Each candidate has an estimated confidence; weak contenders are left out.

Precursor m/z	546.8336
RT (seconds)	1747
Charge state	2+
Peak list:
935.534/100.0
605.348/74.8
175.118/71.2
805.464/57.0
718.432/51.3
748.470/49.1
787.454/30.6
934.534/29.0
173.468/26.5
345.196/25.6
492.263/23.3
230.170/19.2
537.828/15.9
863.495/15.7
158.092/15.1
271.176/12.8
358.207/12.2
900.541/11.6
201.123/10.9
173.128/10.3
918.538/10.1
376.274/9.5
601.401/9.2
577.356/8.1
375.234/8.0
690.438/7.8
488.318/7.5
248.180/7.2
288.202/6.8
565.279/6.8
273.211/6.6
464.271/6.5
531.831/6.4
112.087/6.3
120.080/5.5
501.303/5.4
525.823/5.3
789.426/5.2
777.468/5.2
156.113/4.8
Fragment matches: 175.118 is y_1+; 288.202 is y_2+; 375.234 is y_3+; 488.318 is y_4+; 601.401 is y_5+; 748.470 is y_6+; 345.196 is b_1+; 492.263 is b_2+; 605.348 is b_3+; 718.432 is b_4+; 805.464 is b_5+; 158.092 is y_1-NH3+; 271.176 is y_2-NH3+; 358.207 is y_3-NH3+; 787.454 is b_5-H2O+; 900.541 is b_6-H2O+; 464.271 is a_2+; 577.356 is a_3+; 690.438 is a_4+; 777.468 is a_5+; 537.828 is precursor-H2O++; 173.128 is internal IS-CO; 201.123 is internal IS; 112.087 is imm(R-NH3); 120.080 is imm(F); 230.170 is whole tag
Proposed sequence: [TMT6plex]-DFLISLR - 99%
PTMs: a TMT 6/10/11-plex tag on the N-terminus | Elemental formula: C48[13C]4H86N11[15N]O13 | Theoretical neutral mass: 1091.6542 Da | Precursor error: -1.4 ppm | Share of listed intensity explained: 70% | Backbone bonds with an ion: 6 of 6

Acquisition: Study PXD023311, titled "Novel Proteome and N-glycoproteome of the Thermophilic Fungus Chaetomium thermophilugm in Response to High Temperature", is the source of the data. Species of origin: Thermochaetoides thermophila. Experimental condition: strain: CGMCC 3.17990; material: mycelium; medium: CCM medium; time: 3 days growth; temperature: 30, 50 and 55 °C mixed in one TMT set; fraction: 3. Enzyme: trypsin. Setup: Q Exactive Plus, HCD.